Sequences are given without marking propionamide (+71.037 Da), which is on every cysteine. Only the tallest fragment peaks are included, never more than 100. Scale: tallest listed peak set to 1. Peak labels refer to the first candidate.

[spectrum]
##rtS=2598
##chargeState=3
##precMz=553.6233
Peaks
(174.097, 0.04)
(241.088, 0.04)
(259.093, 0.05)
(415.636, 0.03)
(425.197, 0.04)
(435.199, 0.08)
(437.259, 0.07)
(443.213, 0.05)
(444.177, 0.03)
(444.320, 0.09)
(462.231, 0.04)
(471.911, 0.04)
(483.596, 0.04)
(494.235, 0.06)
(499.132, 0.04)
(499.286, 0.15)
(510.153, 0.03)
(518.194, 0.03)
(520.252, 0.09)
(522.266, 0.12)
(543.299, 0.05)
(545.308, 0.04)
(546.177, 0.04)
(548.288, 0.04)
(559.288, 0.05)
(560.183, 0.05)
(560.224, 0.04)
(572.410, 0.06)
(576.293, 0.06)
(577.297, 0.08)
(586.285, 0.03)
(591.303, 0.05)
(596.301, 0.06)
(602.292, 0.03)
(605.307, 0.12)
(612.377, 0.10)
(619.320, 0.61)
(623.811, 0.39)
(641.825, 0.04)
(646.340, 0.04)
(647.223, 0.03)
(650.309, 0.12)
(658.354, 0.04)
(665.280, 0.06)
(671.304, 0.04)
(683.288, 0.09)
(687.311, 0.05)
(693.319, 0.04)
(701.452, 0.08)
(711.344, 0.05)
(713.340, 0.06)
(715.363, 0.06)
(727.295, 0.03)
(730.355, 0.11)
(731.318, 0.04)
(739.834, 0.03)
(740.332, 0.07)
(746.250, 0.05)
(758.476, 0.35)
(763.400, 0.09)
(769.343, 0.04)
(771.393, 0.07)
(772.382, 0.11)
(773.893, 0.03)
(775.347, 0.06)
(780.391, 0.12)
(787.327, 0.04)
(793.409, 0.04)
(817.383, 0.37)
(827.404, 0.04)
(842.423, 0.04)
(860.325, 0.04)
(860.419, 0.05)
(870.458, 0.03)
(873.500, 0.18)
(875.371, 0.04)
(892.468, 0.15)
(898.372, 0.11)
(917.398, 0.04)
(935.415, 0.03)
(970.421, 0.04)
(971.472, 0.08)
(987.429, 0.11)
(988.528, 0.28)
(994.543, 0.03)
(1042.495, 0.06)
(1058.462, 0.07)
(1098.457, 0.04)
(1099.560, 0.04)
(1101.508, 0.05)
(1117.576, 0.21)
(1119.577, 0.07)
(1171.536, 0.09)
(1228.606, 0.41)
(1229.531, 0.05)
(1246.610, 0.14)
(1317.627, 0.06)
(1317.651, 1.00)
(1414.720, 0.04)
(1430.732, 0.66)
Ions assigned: y4 444.32 | y5 +K 572.41 | y6 +E 701.45 | y7 +G 758.48 | y8 +D 873.50 | y8++ 437.26 | y9 +D 988.53 | y10 +E 1117.58 | y10++ 559.29 | y11 +E 1246.61 | y11++ 623.81 | y12 +A 1317.65 | y13 +L 1430.73 | y14++ +E 780.39 | y10-H2O 1099.56 | y11-H2O 1228.61 | y14-H2O++ 771.39 | internal-EE 259.09 | internal-ELAE 443.21
Interpretation: VELAEEDDGEKIAIK (confident)
Mods: none | Elemental formula: C71H119N17O28 | From protein: Serine/threonine-protein kinase WNK1 (WNK1, Q9H4A3) | Protein's organism: Homo sapiens | Precursor neutral mass: 1657.848 Da | Order taken from the database: I12-K15

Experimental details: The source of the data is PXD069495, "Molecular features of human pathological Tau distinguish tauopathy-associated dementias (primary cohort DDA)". Source organism: Homo sapiens. Experimental condition: material: cerebral cortex; clinical group: chronic traumatic encephalopathy; extract: sarkosyl-insoluble fraction. Protease: trypsin. Tandem mass spectra were obtained on timsTOF Pro.